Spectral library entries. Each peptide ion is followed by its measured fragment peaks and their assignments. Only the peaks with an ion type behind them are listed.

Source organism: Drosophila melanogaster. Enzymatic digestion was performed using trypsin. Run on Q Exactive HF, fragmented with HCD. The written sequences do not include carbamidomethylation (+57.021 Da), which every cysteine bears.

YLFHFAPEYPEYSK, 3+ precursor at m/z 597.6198
129.102 19 y1-H2O
130.086 11 y1-NH3
136.076 100 imm. Y
147.113 10 y1
199.107 7 y3^2
216.134 9 y2-H2O
234.144 22 y2
249.160 9 a2
312.152 7 y5^2
390.164 10 internal-PEY
397.208 22 y3
432.204 6 internal-FHF
526.252 8 y4
623.302 47 y5
708.357 10 b5
779.375 20 b6
786.368 7 y6
Chance of being right: 0.99

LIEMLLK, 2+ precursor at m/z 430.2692
84.081 1 imm. K-NH3
86.097 100 imm. L/I
129.103 3 y1-H2O
130.086 1 y1-NH3
147.113 6 y1
199.181 29 a2
227.176 4 b2
260.197 7 y2
373.282 4 y3
374.174 9 internal-IEM
504.322 3 y4
633.367 7 y5
Chance of being right: 0.99

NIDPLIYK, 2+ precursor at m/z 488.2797
70.066 14 imm. P
84.082 9 imm. K-NH3
86.097 83 imm. L/I
87.056 7 a1
88.040 26 imm. D
129.103 16 y1-H2O
130.087 9 y1-NH3
136.076 26 imm. Y
147.113 17 y1
183.150 6 internal-PL-CO
199.181 6 internal-LI-CO
200.140 100 a2
201.123 6 internal-ID-CO
211.108 4 b2-NH3
211.145 17 internal-PL
213.088 2 internal-DP
227.176 2 internal-LI
228.135 12 b2
229.119 2 internal-ID
292.165 2 y2-H2O
310.176 28 y2
317.203 7 y5^2
324.228 11 internal-PLI
326.132 2 b3-NH3
326.172 30 internal-IDP
423.261 15 y3
439.255 10 internal-IDPL
536.344 4 y4
633.398 45 y5
748.422 16 y6
Chance of being right: 0.99

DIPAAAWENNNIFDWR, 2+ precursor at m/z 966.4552
159.092 9 imm. W
175.119 19 y1
201.123 24 a2
229.119 11 b2
240.135 61 internal-PAA
311.171 33 internal-PAAA
326.170 7 b3
361.198 100 y2
397.207 9 b4
468.247 9 b5
476.225 11 y3
623.298 20 y4
626.297 4 internal-PAAAWE
736.377 8 y5
850.429 9 y6
852.409 12 y14^2
964.465 11 y7
1078.503 30 y8
1190.524 8 y9-NH3
1207.549 41 y9
1393.633 44 y10
1464.661 33 y11
1535.692 13 y12
1606.733 8 y13
1703.781 8 y14
Chance of being right: 0.99